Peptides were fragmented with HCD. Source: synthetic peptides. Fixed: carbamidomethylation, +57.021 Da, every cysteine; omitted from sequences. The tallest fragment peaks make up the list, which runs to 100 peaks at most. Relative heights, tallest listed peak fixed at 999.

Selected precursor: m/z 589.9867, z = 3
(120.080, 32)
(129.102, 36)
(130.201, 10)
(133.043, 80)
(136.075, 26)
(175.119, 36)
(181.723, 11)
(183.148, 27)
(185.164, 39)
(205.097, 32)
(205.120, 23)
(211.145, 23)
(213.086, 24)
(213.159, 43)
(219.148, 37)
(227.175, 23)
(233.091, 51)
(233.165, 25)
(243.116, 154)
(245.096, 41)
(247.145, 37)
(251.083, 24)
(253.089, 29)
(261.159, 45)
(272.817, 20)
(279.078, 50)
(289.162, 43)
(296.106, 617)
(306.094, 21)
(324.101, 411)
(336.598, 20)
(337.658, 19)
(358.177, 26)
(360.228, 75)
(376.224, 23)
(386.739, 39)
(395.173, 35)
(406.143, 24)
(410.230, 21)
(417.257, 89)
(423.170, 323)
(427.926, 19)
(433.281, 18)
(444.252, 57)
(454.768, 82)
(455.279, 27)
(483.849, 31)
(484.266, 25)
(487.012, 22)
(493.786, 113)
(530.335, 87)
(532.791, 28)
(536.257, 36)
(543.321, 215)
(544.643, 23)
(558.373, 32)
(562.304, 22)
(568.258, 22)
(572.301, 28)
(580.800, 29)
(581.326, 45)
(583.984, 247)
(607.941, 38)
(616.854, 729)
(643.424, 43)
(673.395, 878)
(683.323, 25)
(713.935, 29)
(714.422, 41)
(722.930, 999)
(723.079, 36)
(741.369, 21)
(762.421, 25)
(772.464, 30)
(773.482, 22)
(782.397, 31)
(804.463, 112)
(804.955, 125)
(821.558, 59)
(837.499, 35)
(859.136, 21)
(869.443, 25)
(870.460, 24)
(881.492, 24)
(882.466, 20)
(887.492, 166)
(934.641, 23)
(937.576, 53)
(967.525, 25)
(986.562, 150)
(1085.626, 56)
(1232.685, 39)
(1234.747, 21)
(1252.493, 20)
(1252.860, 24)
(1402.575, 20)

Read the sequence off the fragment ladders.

Precursor at m/z 589.9867 and 3+, hence neutral mass 1766.938 Da.

Take water plus a proton (19.018) as the start and read the y series from the C-terminus:
y1 175.119: +156.101 = R
y2 289.162: +114.043 = N
y3 417.257: +128.095 = K
y4 530.335: +113.078 = L/I
y5 643.424: +113.089 = L/I
y6 772.464: +129.040 = E
y7 887.492: +115.028 = D
y8 986.562: +99.070 = V
y9 1085.626: +99.064 = V
y10 1232.685: +147.059 = F
How far from the last y ion to MH+? 535.26 = a gap, left open

Here is the b series, read from the N-terminus and starting from a proton (1.007):
b2 324.101: +323.094 = a gap, perhaps C(+57.02) + Y
b3 423.170: +99.069 = V
b4 536.257: +113.087 = L/I
b5 683.323: +147.066 = F
b6 782.397: +99.074 = V

Result: [gap 323.094]VLFVVDELLKNR, incomplete where a mass is shown. Leu and Ile weigh the same, so both are written L.

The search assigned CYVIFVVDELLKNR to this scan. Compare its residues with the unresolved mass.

- C[Carbamidomethyl]Y: calculated 323.094, observed 323.094
The peptide's calculated mass is 1766.939 Da.

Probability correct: 99%
Interpreted peaks: 120.080: immonium F, 133.043: a1, 136.075: immonium Y, 175.119: y1, 185.164: VI-CO internal, 213.159: VI internal, 219.148: FV-CO internal, 227.175: LL internal, 233.165: IF-CO internal, 247.145: FV internal, 261.159: IF internal, 289.162: y2, 296.106: a2, 306.094: b2-H2O, 324.101: b2, 360.228: VIF internal, 376.224: YVI internal, 386.739: y6^2, 395.173: a3, 417.257: y3, 423.170: b3, 444.252: y7^2, 493.786: y8^2, 530.335: y4, 536.257: b4, 543.321: y9^2, 583.984: parent-H2O^3, 616.854: y10^2, 643.424: y5, 673.395: y11^2, 683.323: b5, 714.422: y12-NH3^2, 722.930: y12^2, 772.464: y6, 782.397: b6, 804.463: y13^2, 870.460: y7-NH3, 887.492: y7, 986.562: y8, 1085.626: y9, 1232.685: y10